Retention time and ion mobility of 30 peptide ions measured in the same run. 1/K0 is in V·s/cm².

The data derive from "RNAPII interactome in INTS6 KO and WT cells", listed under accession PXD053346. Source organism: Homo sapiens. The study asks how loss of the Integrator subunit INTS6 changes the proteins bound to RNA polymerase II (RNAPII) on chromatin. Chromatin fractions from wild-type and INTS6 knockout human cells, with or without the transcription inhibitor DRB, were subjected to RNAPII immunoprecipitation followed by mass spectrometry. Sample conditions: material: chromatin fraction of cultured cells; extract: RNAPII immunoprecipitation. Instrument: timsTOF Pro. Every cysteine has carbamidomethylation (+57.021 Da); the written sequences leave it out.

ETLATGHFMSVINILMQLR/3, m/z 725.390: 42.9 min, 1/K0 0.973
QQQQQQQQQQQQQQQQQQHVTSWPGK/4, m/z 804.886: 12.3 min, 1/K0 0.920
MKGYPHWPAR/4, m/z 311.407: 14.2 min, 1/K0 0.664
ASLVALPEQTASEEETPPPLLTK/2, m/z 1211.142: 33.3 min, 1/K0 1.248
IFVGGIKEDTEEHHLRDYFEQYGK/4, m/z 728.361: 27.3 min, 1/K0 0.931
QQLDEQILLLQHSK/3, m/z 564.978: 26.6 min, 1/K0 0.838
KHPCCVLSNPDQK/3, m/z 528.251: 8.3 min, 1/K0 0.743
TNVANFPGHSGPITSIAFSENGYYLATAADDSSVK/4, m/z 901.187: 35.2 min, 1/K0 1.009
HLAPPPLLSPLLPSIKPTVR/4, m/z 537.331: 35.5 min, 1/K0 0.919
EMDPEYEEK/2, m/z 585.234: 11.6 min, 1/K0 0.876
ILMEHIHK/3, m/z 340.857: 11.1 min, 1/K0 0.658
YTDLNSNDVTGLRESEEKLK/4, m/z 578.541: 20.1 min, 1/K0 0.823
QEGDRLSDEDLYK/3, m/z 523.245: 15.6 min, 1/K0 0.795
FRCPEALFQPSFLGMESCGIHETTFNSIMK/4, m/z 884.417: 38.6 min, 1/K0 1.069
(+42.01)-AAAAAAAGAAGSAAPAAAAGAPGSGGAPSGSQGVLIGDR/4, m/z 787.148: 30.8 min, 1/K0 1.081
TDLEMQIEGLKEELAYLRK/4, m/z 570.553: 39.5 min, 1/K0 0.831
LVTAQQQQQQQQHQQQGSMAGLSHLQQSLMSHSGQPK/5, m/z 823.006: 23.9 min, 1/K0 1.010
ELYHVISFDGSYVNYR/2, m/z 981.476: 30.1 min, 1/K0 1.125
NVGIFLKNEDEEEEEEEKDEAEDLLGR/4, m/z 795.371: 30.9 min, 1/K0 0.986
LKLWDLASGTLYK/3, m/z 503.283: 34.6 min, 1/K0 0.774
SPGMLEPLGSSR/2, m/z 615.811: 22.3 min, 1/K0 0.879
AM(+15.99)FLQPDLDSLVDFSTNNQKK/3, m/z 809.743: 36.7 min, 1/K0 0.992
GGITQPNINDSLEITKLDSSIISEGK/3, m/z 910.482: 34.2 min, 1/K0 1.094
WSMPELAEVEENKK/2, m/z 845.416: 28.2 min, 1/K0 1.080
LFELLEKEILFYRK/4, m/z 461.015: 39.7 min, 1/K0 0.772
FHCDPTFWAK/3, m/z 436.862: 22.4 min, 1/K0 0.767
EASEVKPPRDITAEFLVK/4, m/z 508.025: 26.2 min, 1/K0 0.845
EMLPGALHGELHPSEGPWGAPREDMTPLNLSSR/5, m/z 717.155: 30.7 min, 1/K0 0.979
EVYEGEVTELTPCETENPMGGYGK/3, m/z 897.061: 28.8 min, 1/K0 0.940
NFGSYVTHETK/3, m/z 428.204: 14.0 min, 1/K0 0.746